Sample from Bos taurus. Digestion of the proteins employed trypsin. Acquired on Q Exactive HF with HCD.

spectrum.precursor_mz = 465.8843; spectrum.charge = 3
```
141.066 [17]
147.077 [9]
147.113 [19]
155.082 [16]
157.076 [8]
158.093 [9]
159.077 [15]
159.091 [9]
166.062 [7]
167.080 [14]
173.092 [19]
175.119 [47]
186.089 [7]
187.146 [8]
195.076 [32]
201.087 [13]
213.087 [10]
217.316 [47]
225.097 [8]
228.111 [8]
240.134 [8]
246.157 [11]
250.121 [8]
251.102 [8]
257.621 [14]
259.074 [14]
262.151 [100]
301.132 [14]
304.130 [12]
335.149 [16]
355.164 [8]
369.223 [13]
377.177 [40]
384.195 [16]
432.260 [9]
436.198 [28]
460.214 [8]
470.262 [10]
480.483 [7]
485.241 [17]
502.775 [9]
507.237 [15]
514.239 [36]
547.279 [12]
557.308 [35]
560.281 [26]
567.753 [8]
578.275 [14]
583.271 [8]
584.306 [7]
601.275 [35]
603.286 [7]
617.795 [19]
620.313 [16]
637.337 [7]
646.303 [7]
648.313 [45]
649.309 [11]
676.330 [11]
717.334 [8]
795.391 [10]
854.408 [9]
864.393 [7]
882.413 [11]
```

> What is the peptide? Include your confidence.
#1 FTRNEFSHDSR - 0.99

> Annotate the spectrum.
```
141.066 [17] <none>
147.077 [9] <none>
147.113 [19] <none>
155.082 [16] <none>
157.076 [8] <none>
158.093 [9] <y1-NH3+>
159.077 [15] <none>
159.091 [9] <none>
166.062 [7] <none>
167.080 [14] <none>
173.092 [19] <none>
175.119 [47] <y1+>
186.089 [7] <none>
187.146 [8] <none>
195.076 [32] <none>
201.087 [13] <none>
213.087 [10] <none>
217.316 [47] <none>
225.097 [8] <none>
228.111 [8] <none>
240.134 [8] <none>
246.157 [11] <none>
250.121 [8] <none>
251.102 [8] <none>
257.621 [14] <y4++>
259.074 [14] <none>
262.151 [100] <y2+>
301.132 [14] <y5++>
304.130 [12] <none>
335.149 [16] <none>
355.164 [8] <none>
369.223 [13] <none>
377.177 [40] <y3+>
384.195 [16] <none>
432.260 [9] <none>
436.198 [28] <none>
460.214 [8] <p-NH3+++>
470.262 [10] <none>
480.483 [7] <none>
485.241 [17] <none>
502.775 [9] <none>
507.237 [15] <none>
514.239 [36] <y4+>
547.279 [12] <none>
557.308 [35] <none>
560.281 [26] <none>
567.753 [8] <b9++>
578.275 [14] <none>
583.271 [8] <none>
584.306 [7] <none>
601.275 [35] <y5+>
603.286 [7] <none>
617.795 [19] <none>
620.313 [16] <a5+>
637.337 [7] <none>
646.303 [7] <none>
648.313 [45] <b5+>
649.309 [11] <none>
676.330 [11] <none>
717.334 [8] <none>
795.391 [10] <b6+>
854.408 [9] <none>
864.393 [7] <b7-H2O+>
882.413 [11] <b7+>
```

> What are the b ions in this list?
b5, b6, b7 and b9.

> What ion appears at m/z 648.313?
The m/z 648.313 peak is b5+, meaning the first 5 residues (FTRNE), charge 1+.